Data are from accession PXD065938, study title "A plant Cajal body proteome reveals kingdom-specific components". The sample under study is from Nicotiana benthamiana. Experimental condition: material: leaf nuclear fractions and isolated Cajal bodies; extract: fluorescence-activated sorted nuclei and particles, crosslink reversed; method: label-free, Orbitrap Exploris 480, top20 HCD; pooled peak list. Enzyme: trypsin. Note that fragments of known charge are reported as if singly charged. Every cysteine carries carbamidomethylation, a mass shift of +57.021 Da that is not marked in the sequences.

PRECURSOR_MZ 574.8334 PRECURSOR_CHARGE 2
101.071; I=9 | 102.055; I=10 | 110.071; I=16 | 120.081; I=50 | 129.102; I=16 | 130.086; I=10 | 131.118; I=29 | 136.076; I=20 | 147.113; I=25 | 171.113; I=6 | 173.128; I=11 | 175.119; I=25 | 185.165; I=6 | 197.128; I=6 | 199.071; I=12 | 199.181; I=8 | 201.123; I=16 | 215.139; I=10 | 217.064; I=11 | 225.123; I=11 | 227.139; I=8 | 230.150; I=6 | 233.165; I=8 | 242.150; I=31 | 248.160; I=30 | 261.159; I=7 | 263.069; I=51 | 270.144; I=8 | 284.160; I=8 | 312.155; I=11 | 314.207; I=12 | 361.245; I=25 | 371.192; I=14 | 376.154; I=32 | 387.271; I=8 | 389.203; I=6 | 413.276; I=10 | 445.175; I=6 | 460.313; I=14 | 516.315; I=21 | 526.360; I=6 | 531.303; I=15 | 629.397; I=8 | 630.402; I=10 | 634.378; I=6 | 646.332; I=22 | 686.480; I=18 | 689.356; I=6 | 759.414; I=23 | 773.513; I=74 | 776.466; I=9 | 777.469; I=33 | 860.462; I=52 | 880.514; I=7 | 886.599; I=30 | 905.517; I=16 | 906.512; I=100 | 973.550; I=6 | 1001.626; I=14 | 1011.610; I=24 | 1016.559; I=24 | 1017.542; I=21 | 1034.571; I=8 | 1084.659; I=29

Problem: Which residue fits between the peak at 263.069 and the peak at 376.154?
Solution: A gap of 113.085 fits leucine or isoleucine (L/I), residue mass 113.084.

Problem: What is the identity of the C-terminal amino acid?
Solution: K, that is, lysine.

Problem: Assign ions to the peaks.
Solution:
| m/z | ion |
|---|---|
| 129.102 | y1-18 |
| 130.086 | y1-17 |
| 147.113 | y1 |
| 199.071 | b2-64 |
| 230.150 | y2-18 |
| 248.160 | y2 |
| 263.069 | b2 |
| 312.155 | b3-64 |
| 314.207 | internal LSL |
| 361.245 | y3 |
| 376.154 | b3 |
| 413.276 | internal SLLV |
| 445.175 | b4-18 |
| 460.313 | y4 |
| 686.480 | y6 |
| 689.356 | b6 |
| 773.513 | y7 |
| 886.599 | y8 |
| 1001.626 | y9 |

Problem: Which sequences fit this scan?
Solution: M(+15.99)DLSLLVITK (99%)

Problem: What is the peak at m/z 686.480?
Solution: The peak at m/z 686.480 comes from y6, that is, the last 6 residues (LLVITK), charge 1+.